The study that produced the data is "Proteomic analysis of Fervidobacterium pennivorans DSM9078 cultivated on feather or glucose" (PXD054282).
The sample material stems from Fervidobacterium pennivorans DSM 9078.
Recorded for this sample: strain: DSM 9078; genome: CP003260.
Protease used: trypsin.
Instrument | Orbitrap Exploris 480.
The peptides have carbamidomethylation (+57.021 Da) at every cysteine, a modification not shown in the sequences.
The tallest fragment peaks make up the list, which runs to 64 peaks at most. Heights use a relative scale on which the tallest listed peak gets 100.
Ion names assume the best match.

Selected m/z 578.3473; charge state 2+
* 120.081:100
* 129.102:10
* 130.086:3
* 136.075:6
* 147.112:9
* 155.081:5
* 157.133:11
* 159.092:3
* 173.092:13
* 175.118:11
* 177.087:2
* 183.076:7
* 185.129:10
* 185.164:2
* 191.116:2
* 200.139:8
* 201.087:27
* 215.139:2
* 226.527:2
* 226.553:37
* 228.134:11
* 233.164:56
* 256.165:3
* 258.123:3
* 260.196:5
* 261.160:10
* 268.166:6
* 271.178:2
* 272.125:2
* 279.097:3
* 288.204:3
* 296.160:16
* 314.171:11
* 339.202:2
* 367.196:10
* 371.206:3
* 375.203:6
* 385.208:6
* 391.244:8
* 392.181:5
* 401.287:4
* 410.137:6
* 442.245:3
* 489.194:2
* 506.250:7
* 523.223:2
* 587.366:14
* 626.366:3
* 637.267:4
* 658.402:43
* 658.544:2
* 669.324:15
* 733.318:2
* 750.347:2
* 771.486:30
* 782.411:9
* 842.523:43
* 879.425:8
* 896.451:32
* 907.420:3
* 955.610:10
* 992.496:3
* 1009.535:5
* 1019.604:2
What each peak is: 175.118 = y1 +R | 288.204 = y2 +L | 401.287 = y3 +I | 587.366 = y4 +W | 658.402 = y5 +A | 771.486 = y6 +I | 842.523 = y7 +A | 955.610 = y8 +I | 201.087 = b2 +EA | 314.171 = b3 +I | 385.208 = b4 +A | 271.178 = y2-NH3 | 183.076 = b2-H2O | 296.160 = b3-H2O | 367.196 = b4-H2O | 173.092 = a2 | 256.165 = AIA internal | 371.206 = IAW internal | 442.245 = AIAW internal | 159.092 = imm. W
Call: EAIAIAWILR
Chance of being right: 0.99
Molecular formula: C55H90N14O13
Theoretical neutral mass: 1154.6812 Da
Matched intensity: 38%
Bonds covered: 8 of 9
Protein match: Oxidoreductase (Ferpe_1732, H9UE42)
Organism: Fervidobacterium pennivorans
Probably mixed in: FLNLYDMLK (2+), giving 147.112 = y1 | 260.196 = y2 | 261.160 = b2 | 375.203 = b3 | 669.324 = y5 | 782.411 = y6 | 896.451 = y7 | 1009.535 = y8